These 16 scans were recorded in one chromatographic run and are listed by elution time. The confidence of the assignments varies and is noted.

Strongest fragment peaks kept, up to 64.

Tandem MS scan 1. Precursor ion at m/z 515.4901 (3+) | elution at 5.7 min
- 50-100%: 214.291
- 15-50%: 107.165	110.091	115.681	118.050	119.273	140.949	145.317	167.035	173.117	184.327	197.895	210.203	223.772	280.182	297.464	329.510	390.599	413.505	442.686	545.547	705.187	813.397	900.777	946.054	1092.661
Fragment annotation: nothing assigned
Top candidate: not identified

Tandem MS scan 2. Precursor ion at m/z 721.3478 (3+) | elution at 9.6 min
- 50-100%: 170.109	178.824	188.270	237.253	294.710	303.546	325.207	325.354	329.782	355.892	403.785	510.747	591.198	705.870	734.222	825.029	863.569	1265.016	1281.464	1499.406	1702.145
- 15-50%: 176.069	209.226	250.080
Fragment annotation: nothing assigned
Top candidate: no peptide assigned

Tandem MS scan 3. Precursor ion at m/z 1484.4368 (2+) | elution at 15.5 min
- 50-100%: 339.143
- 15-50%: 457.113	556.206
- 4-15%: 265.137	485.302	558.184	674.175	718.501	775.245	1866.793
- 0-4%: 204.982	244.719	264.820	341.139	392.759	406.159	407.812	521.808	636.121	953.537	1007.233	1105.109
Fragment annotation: nothing assigned
Top candidate: no confident match

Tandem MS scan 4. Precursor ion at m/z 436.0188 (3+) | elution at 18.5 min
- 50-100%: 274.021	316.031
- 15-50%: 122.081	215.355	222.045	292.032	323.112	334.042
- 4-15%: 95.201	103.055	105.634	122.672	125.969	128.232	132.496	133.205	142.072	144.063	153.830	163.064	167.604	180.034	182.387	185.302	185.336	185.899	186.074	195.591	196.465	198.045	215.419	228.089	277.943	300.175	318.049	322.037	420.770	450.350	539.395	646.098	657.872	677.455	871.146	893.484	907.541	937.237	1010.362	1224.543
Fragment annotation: nothing assigned
Top candidate: unidentified

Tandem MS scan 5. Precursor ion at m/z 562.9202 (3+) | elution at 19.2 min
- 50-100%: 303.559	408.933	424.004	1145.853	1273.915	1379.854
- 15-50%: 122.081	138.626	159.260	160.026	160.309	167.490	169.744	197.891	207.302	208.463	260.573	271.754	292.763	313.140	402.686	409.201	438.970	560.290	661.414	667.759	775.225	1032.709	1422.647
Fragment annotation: nothing assigned
Top candidate: unknown

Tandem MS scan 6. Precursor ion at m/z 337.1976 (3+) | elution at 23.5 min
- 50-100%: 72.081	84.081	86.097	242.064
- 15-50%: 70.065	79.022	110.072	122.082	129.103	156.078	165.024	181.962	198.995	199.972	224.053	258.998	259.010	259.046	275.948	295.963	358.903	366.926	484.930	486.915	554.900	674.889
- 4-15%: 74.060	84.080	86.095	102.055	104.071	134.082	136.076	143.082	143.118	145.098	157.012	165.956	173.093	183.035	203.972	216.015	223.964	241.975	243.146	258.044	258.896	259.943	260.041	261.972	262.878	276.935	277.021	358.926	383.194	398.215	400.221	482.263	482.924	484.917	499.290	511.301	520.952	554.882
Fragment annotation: 156.08 = y1, 398.22 = y3, 511.30 = y4, 400.22 = b4, 499.29 = b5, 383.19 = b4-NH3, 482.26 = b5-NH3, 72.08 = Imm-V, 84.08 = Imm-K-NH3, 86.10 = Imm-L/I, 102.06 = Imm-E, 110.07 = Imm-H
Top candidate: KAAEVLNKH - 85%; alternatively anything else - 15%
Mods: none; Mass error: -0.7 ppm; Share of listed intensity explained: 30%

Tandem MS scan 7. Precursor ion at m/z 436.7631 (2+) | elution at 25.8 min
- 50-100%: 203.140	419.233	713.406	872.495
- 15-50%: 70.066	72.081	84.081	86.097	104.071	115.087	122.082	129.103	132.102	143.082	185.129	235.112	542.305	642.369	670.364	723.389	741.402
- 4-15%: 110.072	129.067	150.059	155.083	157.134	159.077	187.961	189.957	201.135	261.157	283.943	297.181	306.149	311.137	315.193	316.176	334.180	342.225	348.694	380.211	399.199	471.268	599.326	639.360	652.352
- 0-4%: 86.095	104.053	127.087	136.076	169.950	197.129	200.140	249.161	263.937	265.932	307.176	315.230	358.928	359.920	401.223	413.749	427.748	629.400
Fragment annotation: nothing assigned
Top candidate: not identified

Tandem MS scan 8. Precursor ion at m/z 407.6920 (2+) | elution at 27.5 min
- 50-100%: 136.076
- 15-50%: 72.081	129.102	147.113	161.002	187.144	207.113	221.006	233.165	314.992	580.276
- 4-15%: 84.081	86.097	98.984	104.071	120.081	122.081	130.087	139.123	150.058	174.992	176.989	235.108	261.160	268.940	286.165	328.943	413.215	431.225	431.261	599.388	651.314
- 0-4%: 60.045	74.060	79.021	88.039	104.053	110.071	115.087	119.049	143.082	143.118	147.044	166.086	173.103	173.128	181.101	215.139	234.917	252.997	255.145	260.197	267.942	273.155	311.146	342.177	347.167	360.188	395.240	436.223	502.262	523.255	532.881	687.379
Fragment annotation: 150.06 = y1, 436.22 = y4, 523.26 = y5, 580.28 = y6, 651.31 = y7, 235.11 = b2, 207.11 = a2, 255.15 = GSK-H2O internal, 273.16 = GSK internal, 360.19 = GSKS internal, 60.05 = Imm-S, 84.08 = Imm-K-NH3, 104.05 = Imm-M, 136.08 = Imm-Y
Top candidate: YAGSKSAM - 90%
Mods: none; Mass error: +0.4 ppm; Share of listed intensity explained: 38%

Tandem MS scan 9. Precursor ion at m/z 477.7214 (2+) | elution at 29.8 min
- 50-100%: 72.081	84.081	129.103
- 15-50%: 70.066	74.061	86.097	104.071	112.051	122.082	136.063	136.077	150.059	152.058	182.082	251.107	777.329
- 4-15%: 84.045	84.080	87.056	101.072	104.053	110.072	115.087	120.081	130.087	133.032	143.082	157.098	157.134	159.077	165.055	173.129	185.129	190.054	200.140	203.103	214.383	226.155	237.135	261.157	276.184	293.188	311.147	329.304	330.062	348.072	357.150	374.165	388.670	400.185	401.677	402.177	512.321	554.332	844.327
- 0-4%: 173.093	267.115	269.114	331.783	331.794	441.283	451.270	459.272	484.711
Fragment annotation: nothing assigned
Top candidate: not identified

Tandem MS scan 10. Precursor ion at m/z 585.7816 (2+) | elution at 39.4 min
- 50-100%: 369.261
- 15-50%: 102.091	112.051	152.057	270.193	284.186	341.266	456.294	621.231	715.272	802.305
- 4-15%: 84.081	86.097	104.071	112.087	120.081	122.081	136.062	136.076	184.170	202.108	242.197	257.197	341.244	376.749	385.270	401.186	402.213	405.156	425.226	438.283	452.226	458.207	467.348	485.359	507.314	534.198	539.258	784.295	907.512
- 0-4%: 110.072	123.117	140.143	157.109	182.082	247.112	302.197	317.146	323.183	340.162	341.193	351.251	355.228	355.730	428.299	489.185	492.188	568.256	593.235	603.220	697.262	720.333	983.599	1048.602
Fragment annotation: nothing assigned
Top candidate: no reliable match

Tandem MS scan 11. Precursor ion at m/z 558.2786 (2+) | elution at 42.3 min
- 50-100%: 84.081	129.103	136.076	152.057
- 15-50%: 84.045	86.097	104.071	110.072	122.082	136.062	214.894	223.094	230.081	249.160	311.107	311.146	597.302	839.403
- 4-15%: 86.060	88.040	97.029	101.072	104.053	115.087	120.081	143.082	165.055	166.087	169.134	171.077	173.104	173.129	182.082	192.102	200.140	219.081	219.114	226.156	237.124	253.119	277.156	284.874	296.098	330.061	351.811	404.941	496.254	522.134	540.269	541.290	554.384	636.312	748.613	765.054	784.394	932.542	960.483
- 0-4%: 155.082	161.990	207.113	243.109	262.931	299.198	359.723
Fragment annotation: 166.09 = y1, 253.12 = y2, 496.25 = y4, 597.30 = y5, 839.40 = y7, 277.16 = b2, 249.16 = a2, 84.05 = Imm-Q-NH3, 86.10 = Imm-L/I, 101.07 = Imm-Q, 120.08 = Imm-F, 136.08 = Imm-Y
Top candidate: YLNQTSRSF - 60%; alternatively anything else - 40%

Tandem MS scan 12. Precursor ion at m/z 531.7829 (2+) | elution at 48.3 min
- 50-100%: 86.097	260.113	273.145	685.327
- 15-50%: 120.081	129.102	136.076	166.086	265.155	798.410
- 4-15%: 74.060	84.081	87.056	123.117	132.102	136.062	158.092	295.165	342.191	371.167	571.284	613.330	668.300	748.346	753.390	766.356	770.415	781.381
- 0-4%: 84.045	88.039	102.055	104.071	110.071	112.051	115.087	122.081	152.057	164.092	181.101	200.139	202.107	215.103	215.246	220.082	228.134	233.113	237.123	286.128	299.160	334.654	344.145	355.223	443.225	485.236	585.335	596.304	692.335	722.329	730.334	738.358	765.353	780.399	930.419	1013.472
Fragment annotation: 166.09 = y1, 265.16 = y2, 443.23 = b4, 571.28 = b5, 685.33 = b6, 798.41 = b7, 668.30 = b6-NH3, 334.65 = b6-NH3++, 780.40 = b7-H2O, 781.38 = b7-NH3, 87.06 = a1, 158.09 = a2, 770.42 = a7, 200.14 = AK internal, 228.13 = NI internal, 485.24 = EQNI internal, 84.05 = Imm-E-H2O, 84.08 = Imm-K-NH3, 86.10 = Imm-L/I, 102.06 = Imm-E, 120.08 = Imm-F
Top candidate: NAKEQNIVF - 99%
Mods: none; Mass error: +0.6 ppm; Share of listed intensity explained: 49%

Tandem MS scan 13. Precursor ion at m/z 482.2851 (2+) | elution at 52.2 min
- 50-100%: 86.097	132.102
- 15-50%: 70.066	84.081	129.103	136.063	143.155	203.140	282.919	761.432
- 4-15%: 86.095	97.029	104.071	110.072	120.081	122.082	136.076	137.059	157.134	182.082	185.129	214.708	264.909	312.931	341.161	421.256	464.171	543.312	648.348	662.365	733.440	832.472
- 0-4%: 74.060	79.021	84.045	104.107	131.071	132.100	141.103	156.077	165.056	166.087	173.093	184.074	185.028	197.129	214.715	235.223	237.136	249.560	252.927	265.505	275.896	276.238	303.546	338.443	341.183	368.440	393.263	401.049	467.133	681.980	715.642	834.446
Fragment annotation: 132.10 = y1, 203.14 = y2, 543.31 = y6, 185.13 = b2, 421.26 = b4, 662.37 = b7, 761.43 = b8, 832.47 = b9, 157.13 = a2, 393.26 = a4, 733.44 = a8, 237.14 = VH internal, 341.18 = PSGV internal, 70.07 = Imm-P, 86.10 = Imm-L/I, 110.07 = Imm-H
Top candidate: LAVHPSGVAL - 80%; alternatively anything else - 20%

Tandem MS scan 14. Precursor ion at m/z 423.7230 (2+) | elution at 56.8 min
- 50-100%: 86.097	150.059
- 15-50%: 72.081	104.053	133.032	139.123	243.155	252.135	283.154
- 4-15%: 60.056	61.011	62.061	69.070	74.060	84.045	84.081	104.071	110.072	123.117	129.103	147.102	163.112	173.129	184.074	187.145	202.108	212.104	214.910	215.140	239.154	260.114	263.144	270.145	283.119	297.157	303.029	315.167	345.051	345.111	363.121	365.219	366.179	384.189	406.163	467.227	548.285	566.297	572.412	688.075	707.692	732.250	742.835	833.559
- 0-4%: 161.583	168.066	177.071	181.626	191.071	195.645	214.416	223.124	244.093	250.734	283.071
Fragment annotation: nothing assigned
Top candidate: no peptide assigned

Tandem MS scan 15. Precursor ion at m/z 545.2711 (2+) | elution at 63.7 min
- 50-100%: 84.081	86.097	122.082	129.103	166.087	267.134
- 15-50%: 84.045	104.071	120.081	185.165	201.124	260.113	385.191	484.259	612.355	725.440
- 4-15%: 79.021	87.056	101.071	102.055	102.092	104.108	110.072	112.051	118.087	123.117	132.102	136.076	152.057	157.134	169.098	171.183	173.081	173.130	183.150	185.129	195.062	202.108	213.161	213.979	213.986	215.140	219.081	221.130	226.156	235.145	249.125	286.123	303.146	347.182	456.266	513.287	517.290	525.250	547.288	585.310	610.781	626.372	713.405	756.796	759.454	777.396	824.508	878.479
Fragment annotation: nothing assigned
Top candidate: not identified

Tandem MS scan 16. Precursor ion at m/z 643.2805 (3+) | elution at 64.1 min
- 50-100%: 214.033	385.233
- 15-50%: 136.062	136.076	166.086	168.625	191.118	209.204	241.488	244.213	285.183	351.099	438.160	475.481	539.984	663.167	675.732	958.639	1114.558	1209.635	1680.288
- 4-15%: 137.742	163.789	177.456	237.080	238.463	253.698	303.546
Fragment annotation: nothing assigned
Top candidate: no reliable match

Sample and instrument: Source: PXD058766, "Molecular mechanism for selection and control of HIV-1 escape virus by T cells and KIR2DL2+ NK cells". The study's record names Homo sapiens and Human immunodeficiency virus 1. The study examines how HLA-C*12:02-restricted CD8+ T cells select an HIV-1 Pol escape mutant (PolV472A) and how KIR2DL2+ NK cells recognise cells infected with it. HLA class I immunopeptidomes were profiled from CD4.221-C*12:02 cells infected with wild-type NL4-3 or the PolV472A mutant virus, each sample split into odd and even HPLC fraction pools. Sample details: strain: CD4.221-C*12:02; material: B lymphoblastoid cells; treatment: HIV-1 NL4-3 PolV472A infection; genotype: virus Pol V472A mutant; time: 3 days post infection; extract: HLA class I peptides (W6/32 immunoprecipitation); fraction: odd fraction pool. Measurement was carried out with no protease digestion. Instrument of acquisition: Q Exactive HF.